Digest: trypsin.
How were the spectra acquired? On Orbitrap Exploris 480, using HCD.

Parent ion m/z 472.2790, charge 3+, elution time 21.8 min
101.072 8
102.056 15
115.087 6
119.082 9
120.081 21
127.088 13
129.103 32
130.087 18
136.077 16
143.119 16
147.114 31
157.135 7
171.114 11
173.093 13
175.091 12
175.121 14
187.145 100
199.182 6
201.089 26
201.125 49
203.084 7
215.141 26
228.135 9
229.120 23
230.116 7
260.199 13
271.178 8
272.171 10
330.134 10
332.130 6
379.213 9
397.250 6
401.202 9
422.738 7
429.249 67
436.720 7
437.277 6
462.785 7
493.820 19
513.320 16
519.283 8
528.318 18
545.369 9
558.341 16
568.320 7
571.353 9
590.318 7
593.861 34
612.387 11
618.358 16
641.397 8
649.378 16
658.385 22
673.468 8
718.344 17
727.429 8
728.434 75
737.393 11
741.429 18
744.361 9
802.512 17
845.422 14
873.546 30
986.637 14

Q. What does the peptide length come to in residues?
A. Residue count: 13.

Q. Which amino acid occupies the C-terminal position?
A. K, that is, lysine.

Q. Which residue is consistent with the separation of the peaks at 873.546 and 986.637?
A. It works out to 113.091, which fits leucine or isoleucine (L/I) (residue mass 113.084).

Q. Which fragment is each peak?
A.
| m/z | ion |
|---|---|
| 102.056 | E immonium |
| 129.103 | y1-H2O+ |
| 130.087 | y1-NH3+ |
| 147.114 | y1+ |
| 187.145 | y3++ |
| 201.125 | a2+ |
| 229.120 | b2+ |
| 260.199 | y2+ |
| 330.134 | int. EAE |
| 437.277 | y8++ |
| 493.820 | y9++ |
| 545.369 | y5+ |
| 558.341 | y10++ |
| 593.861 | y11++ |
| 649.378 | y12-H2O++ |
| 658.385 | y12++ |
| 673.468 | y6+ |
| 802.512 | y7+ |
| 873.546 | y8+ |
| 986.637 | y9+ |

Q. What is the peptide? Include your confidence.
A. VEAELAEKTAILK (0.99)
Probable co-eluting peptide: AMEVGPLAR, charge 2, m/z 472.26; its peaks: y1+ 175.121, b3+ 332.130, y5+ 513.320, y6+ 612.387, y7+ 741.429